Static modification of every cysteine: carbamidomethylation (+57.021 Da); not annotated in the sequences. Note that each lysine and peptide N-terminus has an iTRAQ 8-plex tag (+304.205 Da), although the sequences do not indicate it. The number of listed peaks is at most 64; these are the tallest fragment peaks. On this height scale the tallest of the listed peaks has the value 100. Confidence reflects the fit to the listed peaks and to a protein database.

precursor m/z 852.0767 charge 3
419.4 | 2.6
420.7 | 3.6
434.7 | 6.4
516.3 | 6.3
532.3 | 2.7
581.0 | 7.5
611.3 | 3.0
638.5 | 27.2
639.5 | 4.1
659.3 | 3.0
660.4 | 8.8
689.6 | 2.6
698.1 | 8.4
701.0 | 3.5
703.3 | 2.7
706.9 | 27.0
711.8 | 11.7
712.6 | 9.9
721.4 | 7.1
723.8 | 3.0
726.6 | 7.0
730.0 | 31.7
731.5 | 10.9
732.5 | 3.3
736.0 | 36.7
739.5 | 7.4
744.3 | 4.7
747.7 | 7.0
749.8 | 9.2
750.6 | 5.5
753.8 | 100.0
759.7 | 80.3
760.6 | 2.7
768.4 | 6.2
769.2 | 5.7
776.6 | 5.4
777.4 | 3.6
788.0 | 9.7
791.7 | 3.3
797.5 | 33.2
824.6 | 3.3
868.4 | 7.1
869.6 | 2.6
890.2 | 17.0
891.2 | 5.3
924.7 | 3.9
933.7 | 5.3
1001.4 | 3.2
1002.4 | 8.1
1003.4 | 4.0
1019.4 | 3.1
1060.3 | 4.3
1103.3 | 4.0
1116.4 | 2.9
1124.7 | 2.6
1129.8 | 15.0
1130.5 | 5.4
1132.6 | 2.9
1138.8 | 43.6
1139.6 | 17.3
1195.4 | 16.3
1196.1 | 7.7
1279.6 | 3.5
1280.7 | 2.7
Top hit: NLQAHYEDFLQDSHDSALF, almost certain, 99%
Mass error: +0.2 ppm; Intensity explained: 53%; Cleavages seen: 12 of 18; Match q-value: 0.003; Neutral mass: 2553.208 Da; Specificity: one end was not made by the enzyme; Order not shown by the fragments: N1-L2, Y6-E7, Q11-D12, S13-S16
Peak annotations:
759.7	b17+++ or b10-H2O++
1138.8	b17++
736.0	b16+++
797.5	b18+++
638.5	b8++
706.9	b15+++ or y18-H2O+++
890.2	b12++
1195.4	b18++
1129.8	b17-H2O++
711.8	b9++
731.5	b4
660.4	b3
698.1	y12++
1002.4	b14++ or y9-NH3
868.4	b5
776.6	y7
1103.3	b16++
1279.6	y11
732.5	b4 isotope
1019.4	y9
1132.6	y10
532.3	b2
1280.7	y11 isotope
869.6	b5 isotope

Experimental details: The sample derives from Rattus rattus. Proteins digested, iTRAQ 8-plex labelled, pooled, fractionated by liquid chromatography (fractions each run separately), analysed by LC-MS/MS on LTQ Orbitrap Velos. Sample conditions: material: INS-1E insulinoma cells; strain: INS-1E. Cleavage enzyme: trypsin. Peptides were fragmented with CID and the spectra were recorded on LTQ Orbitrap Velos. Fragment tolerance: 0.5 m/z.